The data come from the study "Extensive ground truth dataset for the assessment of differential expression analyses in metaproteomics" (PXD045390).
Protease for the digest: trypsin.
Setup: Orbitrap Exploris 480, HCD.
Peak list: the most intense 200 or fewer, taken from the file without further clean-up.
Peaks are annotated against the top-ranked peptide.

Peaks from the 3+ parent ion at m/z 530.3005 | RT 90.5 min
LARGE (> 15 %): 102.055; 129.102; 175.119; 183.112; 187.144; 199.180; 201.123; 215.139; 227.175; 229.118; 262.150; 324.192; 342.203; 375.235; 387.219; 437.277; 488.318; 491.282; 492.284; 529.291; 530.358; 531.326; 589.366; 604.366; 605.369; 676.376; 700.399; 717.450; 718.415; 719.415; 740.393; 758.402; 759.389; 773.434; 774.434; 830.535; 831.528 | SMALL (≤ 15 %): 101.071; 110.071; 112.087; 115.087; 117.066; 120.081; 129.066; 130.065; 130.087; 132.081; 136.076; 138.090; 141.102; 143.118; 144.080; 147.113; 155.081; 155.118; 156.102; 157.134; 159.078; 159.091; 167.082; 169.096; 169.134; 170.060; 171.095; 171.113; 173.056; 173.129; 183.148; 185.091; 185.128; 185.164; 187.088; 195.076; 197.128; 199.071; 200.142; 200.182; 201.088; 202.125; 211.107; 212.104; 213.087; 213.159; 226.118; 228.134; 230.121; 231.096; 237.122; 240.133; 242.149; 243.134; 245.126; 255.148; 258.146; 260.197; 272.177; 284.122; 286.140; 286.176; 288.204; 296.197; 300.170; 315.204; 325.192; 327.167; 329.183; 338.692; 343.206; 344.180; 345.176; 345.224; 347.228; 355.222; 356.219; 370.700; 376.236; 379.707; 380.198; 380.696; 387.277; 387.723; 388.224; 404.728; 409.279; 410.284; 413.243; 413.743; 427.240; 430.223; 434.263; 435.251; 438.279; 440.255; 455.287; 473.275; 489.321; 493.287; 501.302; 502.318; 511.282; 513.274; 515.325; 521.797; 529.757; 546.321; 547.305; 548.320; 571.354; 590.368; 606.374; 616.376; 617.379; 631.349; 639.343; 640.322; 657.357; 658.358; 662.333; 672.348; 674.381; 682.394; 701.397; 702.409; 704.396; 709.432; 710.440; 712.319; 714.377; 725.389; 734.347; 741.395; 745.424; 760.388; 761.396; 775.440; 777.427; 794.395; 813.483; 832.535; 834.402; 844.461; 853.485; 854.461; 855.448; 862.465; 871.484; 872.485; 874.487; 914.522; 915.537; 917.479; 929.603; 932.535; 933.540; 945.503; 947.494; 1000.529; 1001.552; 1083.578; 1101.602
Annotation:
ion	m/z
imm Q	101.071
imm E	102.055
imm R-NH3	112.087
y1	175.119
b2-NH3	183.112
b2	200.142
y2-NH3	245.126
y2	262.150
b6++	329.183
internal TLE	344.180
b7-H2O++	370.700
y3	375.235
y3 13C	376.236
b7++	379.707
b8-H2O++	427.240
b4	430.223
y4	488.318
y4 13C	489.321
b5-H2O	511.282
y9-H2O++	521.797
y5-H2O	571.354
y5	589.366
y5 13C	590.368
b6-H2O	639.343
b6-NH3	640.322
b6	657.357
b6 13C	658.358
y6-H2O	700.399
y6-H2O 13C	701.397
y6	718.415
y6 13C	719.415
b7-H2O	740.393
b7-H2O 13C	741.395
b7	758.402
y7-H2O	813.483
b8-H2O	853.485
b8-NH3	854.461
b8	871.484
b8 13C	872.485
y8-H2O	914.522
y8	932.535
y8 13C	933.540
b9	1000.529
b10-H2O	1083.578
Potential peptides:
- KATEVQTLETLLSR: 0.99
Mass error: -2.2 ppm | Share of listed intensity explained: 25% | Bonds covered: 10 of 13 | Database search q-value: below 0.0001 | Observed mass: 1587.880 Da | Residues whose order the peaks leave open: K1-A2, T3-E4, V5-Q6
Probably mixed in: EVLLLGSSLK, 2+, precursor 529.83. Ions: y1 147.113, b2 229.118, y2 260.197, b3 342.203, y3 347.228, y4 434.263, b4 455.287, y5 491.282, y6 604.366, y7 717.450, y8 830.535, y9 929.603